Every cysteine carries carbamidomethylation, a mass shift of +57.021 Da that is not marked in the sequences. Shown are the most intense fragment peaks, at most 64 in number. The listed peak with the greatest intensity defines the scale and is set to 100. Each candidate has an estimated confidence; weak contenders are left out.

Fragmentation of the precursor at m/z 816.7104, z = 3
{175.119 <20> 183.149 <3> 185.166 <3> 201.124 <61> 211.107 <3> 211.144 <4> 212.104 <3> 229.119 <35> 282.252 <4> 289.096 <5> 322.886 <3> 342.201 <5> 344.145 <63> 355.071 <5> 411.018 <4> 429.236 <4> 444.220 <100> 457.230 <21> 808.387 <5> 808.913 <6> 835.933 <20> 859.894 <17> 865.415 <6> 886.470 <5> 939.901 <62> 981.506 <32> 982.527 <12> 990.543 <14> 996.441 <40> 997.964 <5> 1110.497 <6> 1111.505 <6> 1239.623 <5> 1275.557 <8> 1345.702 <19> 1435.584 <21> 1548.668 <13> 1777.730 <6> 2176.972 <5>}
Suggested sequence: DIDLICSNALEYNPDRDPGDR - fairly confident, 90%
Molecular formula: C101H158N30O39S
Monoisotopic mass: 2447.1023 Da
Precursor error: +2.9 ppm
Explained intensity: 67%
Cleavages seen: 7 of 20
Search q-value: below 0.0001
Protein: ATPase family AAA domain-containing protein 2 (Atad2, Q8CDM1)
Species: Mus musculus
Measured neutral mass: 2447.109 Da
Assignments:
| m/z | ion |
|---|---|
| 175.119 | y_1 |
| 444.220 | y_4 |
| 859.894 | y_15++ |
| 939.901 | y_16++ |
| 996.441 | y_17++ |
| 1110.497 | y_19++ |
| 229.119 | b_2 |
| 344.145 | b_3 |
| 457.230 | b_4 |
| 211.107 | b_2-H2O |
| 201.124 | a_2 |
| 429.236 | a_4 |
| 212.104 | int. NP |
| 342.201 | int. IDL |

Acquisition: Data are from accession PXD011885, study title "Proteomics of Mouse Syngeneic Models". Material from Mus musculus was analysed. Sample conditions: strain: LLCsr; tumor type: lung cancer; extract: membrane-enriched fraction. enzyme=trypsin. Precursors were fragmented using HCD; instrument: Q Exactive.